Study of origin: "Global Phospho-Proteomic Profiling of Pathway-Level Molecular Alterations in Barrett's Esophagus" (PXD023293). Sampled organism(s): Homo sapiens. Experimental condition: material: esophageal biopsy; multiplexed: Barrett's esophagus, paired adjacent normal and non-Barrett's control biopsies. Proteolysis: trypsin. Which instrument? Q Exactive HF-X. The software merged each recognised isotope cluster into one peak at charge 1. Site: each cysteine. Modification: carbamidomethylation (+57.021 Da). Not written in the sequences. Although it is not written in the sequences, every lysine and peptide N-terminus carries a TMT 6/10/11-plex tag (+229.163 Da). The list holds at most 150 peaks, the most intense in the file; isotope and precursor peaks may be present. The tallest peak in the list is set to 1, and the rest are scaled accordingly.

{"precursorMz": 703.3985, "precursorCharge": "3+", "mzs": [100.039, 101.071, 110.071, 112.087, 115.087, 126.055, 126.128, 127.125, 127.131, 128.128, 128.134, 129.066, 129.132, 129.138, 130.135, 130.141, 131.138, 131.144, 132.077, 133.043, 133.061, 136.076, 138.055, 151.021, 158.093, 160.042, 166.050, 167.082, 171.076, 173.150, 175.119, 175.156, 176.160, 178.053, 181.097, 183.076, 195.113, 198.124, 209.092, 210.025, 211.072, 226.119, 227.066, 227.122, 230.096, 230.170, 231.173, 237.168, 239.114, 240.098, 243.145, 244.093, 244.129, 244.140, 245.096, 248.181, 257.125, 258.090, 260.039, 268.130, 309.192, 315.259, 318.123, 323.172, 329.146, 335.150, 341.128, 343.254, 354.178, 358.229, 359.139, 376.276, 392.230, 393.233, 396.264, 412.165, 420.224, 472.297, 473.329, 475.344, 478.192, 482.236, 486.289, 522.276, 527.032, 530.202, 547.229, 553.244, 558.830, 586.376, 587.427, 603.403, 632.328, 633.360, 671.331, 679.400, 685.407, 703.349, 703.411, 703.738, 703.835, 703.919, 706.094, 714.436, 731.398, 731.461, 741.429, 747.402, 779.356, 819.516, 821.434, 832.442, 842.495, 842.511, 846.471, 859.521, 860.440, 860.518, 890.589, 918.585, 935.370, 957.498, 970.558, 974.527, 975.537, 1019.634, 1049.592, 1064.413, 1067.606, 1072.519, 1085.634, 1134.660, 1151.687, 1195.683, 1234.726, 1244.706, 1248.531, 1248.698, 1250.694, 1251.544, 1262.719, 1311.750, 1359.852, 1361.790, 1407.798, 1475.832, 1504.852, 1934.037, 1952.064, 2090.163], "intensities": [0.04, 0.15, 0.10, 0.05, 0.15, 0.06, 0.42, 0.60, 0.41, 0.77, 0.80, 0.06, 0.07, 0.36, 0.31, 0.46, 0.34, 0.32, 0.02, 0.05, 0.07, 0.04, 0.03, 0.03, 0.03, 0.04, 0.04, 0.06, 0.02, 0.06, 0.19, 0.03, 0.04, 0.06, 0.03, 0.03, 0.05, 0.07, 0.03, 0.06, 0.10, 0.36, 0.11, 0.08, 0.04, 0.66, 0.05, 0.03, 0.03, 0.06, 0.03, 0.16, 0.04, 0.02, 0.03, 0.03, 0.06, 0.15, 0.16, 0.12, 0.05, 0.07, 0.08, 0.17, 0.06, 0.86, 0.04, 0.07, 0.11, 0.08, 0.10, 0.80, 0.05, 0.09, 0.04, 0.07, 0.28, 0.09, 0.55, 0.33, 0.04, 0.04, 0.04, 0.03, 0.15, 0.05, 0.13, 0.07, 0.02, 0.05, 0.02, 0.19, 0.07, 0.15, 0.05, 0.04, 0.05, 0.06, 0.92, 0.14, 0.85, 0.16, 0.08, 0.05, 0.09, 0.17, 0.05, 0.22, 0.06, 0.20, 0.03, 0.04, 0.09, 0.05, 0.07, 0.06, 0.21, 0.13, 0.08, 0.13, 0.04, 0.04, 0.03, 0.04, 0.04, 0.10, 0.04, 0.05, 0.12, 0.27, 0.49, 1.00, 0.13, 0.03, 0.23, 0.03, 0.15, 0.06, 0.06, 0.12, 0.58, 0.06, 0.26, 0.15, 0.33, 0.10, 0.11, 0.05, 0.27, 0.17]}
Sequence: KMTVTDQVNCPK [firm, 99%]
Mods: only the fixed ones
Formula: C82[13C]12H161N20[15N]3O26S2
Share of listed intensity explained: 44%
Protein's organism: Homo sapiens
Residues whose order the peaks leave open: M2-T3
Peak labels:
* 101.071 = imm. Q
* 126.128 = reporter ion
* 127.125 = reporter ion
* 127.131 = reporter ion
* 128.128 = reporter ion
* 128.134 = reporter ion
* 129.132 = reporter ion
* 129.138 = reporter ion
* 130.135 = reporter ion
* 130.141 = reporter ion
* 131.138 = reporter ion
* 131.144 = reporter ion
* 133.043 = imm. C(cam)
* 230.170 = cleaved tag
* 231.173 = cleaved tag 13C
* 237.168 = y2(2+)
* 376.276 = y1
* 473.329 = y2
* 558.830 = b6-18(2+)
* 587.427 = b1
* 633.360 = y3
* 747.402 = y4
* 819.516 = b3
* 846.471 = y5
* 890.589 = a4
* 918.585 = b4
* 957.498 = y6-17
* 974.527 = y6
* 1019.634 = b5
* 1134.660 = b6
* 1234.726 = a7
* 1244.706 = b7-18
* 1262.719 = b7
* 1361.790 = b8
* 1475.832 = b9